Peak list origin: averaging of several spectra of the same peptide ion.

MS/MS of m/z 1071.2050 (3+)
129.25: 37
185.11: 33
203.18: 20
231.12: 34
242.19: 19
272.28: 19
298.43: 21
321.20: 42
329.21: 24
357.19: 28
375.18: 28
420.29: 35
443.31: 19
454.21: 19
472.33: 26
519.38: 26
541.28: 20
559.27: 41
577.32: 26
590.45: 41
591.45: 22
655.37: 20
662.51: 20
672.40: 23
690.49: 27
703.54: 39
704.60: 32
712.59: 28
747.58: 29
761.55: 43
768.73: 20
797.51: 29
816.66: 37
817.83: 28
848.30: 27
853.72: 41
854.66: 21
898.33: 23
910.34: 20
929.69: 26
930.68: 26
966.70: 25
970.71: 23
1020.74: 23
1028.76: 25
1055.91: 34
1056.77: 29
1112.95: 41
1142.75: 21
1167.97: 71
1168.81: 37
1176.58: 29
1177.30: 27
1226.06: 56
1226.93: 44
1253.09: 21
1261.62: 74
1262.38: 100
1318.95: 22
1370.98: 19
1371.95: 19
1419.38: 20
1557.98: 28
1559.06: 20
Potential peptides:
- DDGSDSIAVQLADETHWN[Deamidated]DLVIIIAVVSSK (99%)
Elemental formula: C140H223N35O51
Theoretical neutral mass: 3210.5932 Da
Explained intensity: 47%
Cleavages seen: 20 of 29
Residues whose order the peaks leave open: G3-S4, D5-S6, D13-T15, N18-L20, S28-K30
Identified fragments: 321.20 y3+ +SSK | 420.29 y4+ +V | 519.38 y5+ +V | 590.45 y6+ +A | 703.54 y7+ +I | 816.66 y8+ +I | 929.69 y9+ +I | 1028.76 y10+ +V | 1371.95 y13+ +N[Deamidated]DL | 1557.98 y14+ +W | 848.30 y15++ +H | 1020.74 y18++ +DET | 1055.91 y19++ +A | 1112.95 y20++ +L | 1176.58 y21++ +Q | 1226.06 y22++ +V | 1261.62 y23++ +A | 1419.38 y26++ +DSI | 231.12 b2+ +DD | 375.18 b4+ +GS | 577.32 b6+ +DS | 690.49 b7+ +I | 129.25 y1-H2O+ | 357.19 b4-H2O+ | 559.27 b6-H2O+ | 672.40 b7-H2O+ | 203.18 a2+ | 1559.06 y14+ M+1

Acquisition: Species sampled: Zea mays. How were the ions fragmented? By HCD. The fragment scans are low resolution (about ±0.5 m/z).